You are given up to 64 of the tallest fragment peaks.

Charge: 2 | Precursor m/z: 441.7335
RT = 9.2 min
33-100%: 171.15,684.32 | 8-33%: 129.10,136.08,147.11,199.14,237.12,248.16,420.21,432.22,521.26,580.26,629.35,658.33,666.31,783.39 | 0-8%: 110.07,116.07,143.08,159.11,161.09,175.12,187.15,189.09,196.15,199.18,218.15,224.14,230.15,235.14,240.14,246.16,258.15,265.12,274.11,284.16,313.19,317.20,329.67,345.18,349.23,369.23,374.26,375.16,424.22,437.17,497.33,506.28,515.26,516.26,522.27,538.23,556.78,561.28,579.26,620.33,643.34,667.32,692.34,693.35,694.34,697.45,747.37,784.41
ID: VVYTGDTK
Estimated confidence: very strong
Other possibilities: none
Modified residues: none
Elemental formula: C39H63N9O14
Calculated mass: 881.4494 Da
Explained intensity: 58%
Bond coverage: 6 of 7
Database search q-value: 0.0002
Species: Methanococcus maripaludis
Precursor neutral mass: 881.452 Da
Residues whose order the peaks leave open: G5-D6
Fragment matches:
147.11,y1
248.16,y2
420.21,y4
521.26,y5
684.32,y6
783.39,y7
199.14,b2
129.10,y1-H2O
230.15,y2-H2O
345.18,y3-H2O
666.31,y6-H2O
171.15,a2
274.11,internal-TGD
136.08,imm(Y)

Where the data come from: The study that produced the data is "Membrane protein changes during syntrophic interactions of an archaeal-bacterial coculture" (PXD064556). Organisms in this study: Nitratidesulfovibrio vulgaris str. Hildenborough and Methanococcus maripaludis S2. Sample details: treatment: monoculture; material: whole cells; medium: CCMA medium, anaerobic, 37 °C; time: stationary phase. The protease used was trypsin. Data were collected with HCD fragmentation on Orbitrap Exploris 480.